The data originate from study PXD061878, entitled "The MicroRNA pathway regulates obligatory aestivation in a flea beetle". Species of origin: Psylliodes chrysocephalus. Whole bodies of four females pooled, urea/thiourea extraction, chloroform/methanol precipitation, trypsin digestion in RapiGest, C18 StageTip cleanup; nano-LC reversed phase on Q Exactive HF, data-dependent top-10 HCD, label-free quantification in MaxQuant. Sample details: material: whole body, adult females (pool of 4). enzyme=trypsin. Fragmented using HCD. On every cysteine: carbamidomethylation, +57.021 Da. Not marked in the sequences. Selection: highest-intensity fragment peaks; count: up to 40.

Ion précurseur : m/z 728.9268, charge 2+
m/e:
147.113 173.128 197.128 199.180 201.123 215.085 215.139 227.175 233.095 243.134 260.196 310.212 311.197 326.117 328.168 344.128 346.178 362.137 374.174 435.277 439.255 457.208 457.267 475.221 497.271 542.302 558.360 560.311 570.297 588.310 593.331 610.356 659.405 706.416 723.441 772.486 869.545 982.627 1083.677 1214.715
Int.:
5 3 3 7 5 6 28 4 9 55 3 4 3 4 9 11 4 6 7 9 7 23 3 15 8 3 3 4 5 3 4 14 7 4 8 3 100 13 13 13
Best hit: IEMTLPLTNALIK [99%]
Modified residues: none
Calculated monoisotopic mass: 1455.8371 Da
Bonds covered: 9 of 12
Protein: Sorbitol dehydrogenase (PSYICH_LOCUS7448, A0A9P0CUC1)
Protein positions: 277-289
Species: Psylliodes chrysocephalus
Explained peaks: 147.113 y1 | 260.196 y2 | 558.360 y5 | 659.405 y6 | 772.486 y7 | 869.545 y8 | 435.277 y8++ | 982.627 y9 | 1083.677 y10 | 1214.715 y11 | 243.134 b2 | 374.174 b3 | 475.221 b4 | 588.310 b5 | 457.208 b4-H2O | 570.297 b5-H2O | 215.139 a2 | 346.178 a3 | 560.311 a5 | 199.180 int(LI-CO) | 215.085 int(MT-H2O) | 227.175 int(LI) | 233.095 int(MT) | 344.128 int(EMT-H2O) | 362.137 int(EMT) | 497.271 int(PLTNA) | 610.356 int(PLTNAL)